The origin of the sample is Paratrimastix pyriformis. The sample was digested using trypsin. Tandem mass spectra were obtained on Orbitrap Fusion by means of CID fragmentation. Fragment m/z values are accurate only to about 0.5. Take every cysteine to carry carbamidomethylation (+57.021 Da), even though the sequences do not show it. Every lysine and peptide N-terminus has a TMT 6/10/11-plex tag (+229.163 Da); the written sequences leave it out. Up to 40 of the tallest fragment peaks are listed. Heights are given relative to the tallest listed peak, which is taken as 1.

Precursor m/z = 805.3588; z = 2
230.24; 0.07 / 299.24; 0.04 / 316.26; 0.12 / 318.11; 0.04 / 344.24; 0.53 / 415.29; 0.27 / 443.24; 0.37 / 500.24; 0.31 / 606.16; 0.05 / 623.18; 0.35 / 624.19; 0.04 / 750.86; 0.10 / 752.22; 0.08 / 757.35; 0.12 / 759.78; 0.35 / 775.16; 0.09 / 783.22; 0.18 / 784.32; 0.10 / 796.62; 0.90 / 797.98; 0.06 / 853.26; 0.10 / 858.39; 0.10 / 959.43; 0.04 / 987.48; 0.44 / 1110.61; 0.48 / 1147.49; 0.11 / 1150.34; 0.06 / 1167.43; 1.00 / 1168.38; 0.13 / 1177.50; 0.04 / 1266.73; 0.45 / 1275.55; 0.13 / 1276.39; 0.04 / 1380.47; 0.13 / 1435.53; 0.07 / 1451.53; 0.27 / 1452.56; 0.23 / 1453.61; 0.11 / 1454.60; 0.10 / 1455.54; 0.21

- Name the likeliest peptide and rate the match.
  NVGPCTECQCR (prob. 0.99)

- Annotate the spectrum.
  316.26 [a1], 318.11 [y2-NH3], 344.24 [b1], 415.29 [a2], 443.24 [b2], 500.24 [b3], 606.16 [y4-NH3], 623.18 [y4], 624.19 [y4 M+1], 752.22 [y5], 757.35 [b5], 796.62 [prec-H2O^2], 853.26 [y6], 858.39 [b6], 959.43 [a7], 987.48 [b7], 1110.61 [y8], 1147.49 [b8], 1150.34 [y9-NH3], 1167.43 [y9], 1168.38 [y9 M+1], 1266.73 [y10], 1275.55 [b9], 1276.39 [b9 M+1], 1435.53 [b10]

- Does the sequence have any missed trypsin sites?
  No missed sites.

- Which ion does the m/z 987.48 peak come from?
  The ion b7 accounts for m/z 987.48: the first 7 residues (NVGPCTE), charge 1+.

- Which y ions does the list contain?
  y4, y5, y6, y8, y9 and y10.

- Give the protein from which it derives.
  Acyl-CoA-binding protein (PAPYR_9084, A0ABQ8U9A5), residues 38 to 48.